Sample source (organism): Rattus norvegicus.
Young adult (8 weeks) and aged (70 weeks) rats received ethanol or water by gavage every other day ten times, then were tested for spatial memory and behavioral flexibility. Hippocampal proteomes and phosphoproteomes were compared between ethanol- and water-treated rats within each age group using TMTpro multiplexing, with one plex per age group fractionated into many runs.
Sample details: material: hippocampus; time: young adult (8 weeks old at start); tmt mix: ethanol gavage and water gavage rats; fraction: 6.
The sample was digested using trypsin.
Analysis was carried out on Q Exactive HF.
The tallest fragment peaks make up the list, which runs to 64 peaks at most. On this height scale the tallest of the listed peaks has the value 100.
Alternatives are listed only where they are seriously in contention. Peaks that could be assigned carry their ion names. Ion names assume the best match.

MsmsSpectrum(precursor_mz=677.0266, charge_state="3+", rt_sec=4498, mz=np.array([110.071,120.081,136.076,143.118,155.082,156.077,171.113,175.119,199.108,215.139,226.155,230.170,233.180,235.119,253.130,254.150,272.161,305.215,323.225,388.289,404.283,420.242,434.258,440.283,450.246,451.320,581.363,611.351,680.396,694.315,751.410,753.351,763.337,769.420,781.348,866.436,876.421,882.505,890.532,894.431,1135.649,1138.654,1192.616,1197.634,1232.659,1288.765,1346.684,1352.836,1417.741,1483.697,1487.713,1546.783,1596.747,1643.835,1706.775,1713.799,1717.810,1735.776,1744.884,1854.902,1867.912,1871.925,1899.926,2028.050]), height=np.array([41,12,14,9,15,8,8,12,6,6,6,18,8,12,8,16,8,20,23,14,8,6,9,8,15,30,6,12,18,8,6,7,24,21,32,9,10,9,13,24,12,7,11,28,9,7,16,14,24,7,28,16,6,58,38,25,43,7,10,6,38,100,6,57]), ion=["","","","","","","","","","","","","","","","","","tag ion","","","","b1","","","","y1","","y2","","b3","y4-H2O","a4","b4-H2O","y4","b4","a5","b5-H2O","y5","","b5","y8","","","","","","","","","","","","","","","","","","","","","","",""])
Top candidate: [TMTpro]-DC[Carbamidomethyl]NSLPGVLGTC[Carbamidomethyl]K[TMTpro]
Probability correct: 50%
Competing matches: [TMTpro]-DC[Carbamidomethyl]NSIPGVLGTC[Carbamidomethyl]K[TMTpro], 50%
Precursor neutral mass: 2028.058 Da